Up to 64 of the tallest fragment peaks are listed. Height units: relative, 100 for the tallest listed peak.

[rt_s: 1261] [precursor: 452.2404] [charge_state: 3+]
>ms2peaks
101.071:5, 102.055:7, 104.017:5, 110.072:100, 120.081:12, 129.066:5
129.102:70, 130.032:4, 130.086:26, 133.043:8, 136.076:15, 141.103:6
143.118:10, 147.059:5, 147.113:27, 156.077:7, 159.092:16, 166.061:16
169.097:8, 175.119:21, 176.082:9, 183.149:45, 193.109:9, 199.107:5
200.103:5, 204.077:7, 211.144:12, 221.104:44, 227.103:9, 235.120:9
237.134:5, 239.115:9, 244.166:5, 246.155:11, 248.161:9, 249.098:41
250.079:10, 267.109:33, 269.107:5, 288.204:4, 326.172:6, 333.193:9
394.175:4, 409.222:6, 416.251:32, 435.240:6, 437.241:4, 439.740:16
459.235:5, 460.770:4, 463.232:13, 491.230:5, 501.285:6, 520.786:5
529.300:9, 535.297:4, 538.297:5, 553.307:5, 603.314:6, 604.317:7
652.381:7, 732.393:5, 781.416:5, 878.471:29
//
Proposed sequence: EHPLPEVHPATK - near certain, 99%
Modifications: none
Formula: C61H95N17O18
Calculated mass: 1353.7041 Da
Mass error: -3.5 ppm
Matched intensity: 64%
Bond coverage: 8 of 11
Protein: Microtubule-associated protein (M513_05717, A0A085NAI8)
Species: Trichuris suis
Measured neutral mass: 1353.699 Da
Order taken from the database: E1-H2, P3-L4, P9-A10
Interpreted peaks:
| m/z | ion |
|---|---|
| 110.072 | imm(H) |
| 129.102 | y1-18 |
| 183.149 | internal PL-28 |
| 249.098 | b2-18 |
| 267.109 | b2 |
| 416.251 | y4 |
| 878.471 | y8 |
| 147.113 | y1 |
| 130.086 | y1-17 |
| 439.740 | y8^2+ |
| 463.232 | internal PEVH |
| 211.144 | internal PL |
| 239.115 | a2 |
| 235.120 | internal HP |
| 227.103 | internal PE |
| 248.161 | y2 |
| 169.097 | internal PA |
| 102.055 | a1 |
| 652.381 | y6 |
| 326.172 | internal PEV |
| 141.103 | internal PA-28 |
| 199.107 | internal PE-28 |
| 459.235 | b4-18 |
| 553.307 | y5 |
| 781.416 | y7 |
| 237.134 | internal VH |
| 535.297 | y5-18 |
| 437.241 | internal PLPE |

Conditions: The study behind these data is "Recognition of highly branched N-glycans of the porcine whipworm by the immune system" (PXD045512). organism=Trichuris suis. Digestion was done with trypsin. Instrument = Q Exactive.